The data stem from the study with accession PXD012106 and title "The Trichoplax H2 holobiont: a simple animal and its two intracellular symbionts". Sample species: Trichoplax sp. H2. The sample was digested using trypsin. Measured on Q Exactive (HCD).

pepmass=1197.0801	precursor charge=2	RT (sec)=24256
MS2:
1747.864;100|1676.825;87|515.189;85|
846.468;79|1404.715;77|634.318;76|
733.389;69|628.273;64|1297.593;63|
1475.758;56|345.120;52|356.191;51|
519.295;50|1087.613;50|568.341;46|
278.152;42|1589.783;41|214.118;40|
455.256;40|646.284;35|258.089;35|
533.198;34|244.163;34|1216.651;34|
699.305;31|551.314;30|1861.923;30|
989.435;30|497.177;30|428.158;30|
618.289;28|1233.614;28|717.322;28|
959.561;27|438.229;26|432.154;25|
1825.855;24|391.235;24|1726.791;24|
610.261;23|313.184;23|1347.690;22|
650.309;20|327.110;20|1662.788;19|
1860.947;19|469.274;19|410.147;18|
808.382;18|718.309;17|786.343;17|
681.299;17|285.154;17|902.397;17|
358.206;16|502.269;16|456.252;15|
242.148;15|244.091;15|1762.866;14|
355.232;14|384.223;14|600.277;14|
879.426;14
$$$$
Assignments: QI internal at 242.148, DQ internal at 244.091, PC[Carbamidomethyl] internal at 258.089, y2 at 278.152, b3-H2O at 327.110, b3 at 345.120, GAII internal at 355.232, y3 at 391.235, b4 at 432.154, y4-NH3 at 502.269, b5-H2O at 515.189, y4 at 519.295, b5 at 533.198, a6 at 618.289, b6-H2O at 628.273, y5 at 634.318, b6 at 646.284, b7-H2O at 699.305, b7 at 717.322, y6 at 733.389, b8-H2O at 786.343, y7 at 846.468, y8 at 959.561, b10 at 989.435, y10 at 1087.613, y11 at 1216.651, y12 at 1347.690, y13 at 1404.715, y14 at 1475.758, y15 at 1589.783, y16 at 1676.825, y17 at 1747.864, y18 at 1860.947
Peptide: SPC[Carbamidomethyl]STIASNAGMEGAIIVDQIMK
Est. probability: 99%
Elemental formula: C99H169N27O35S3
Calculated mass: 2392.1437 Da
Precursor error: +0.8 ppm
Explained intensity: 64%
Cleavages seen: 18 of 22
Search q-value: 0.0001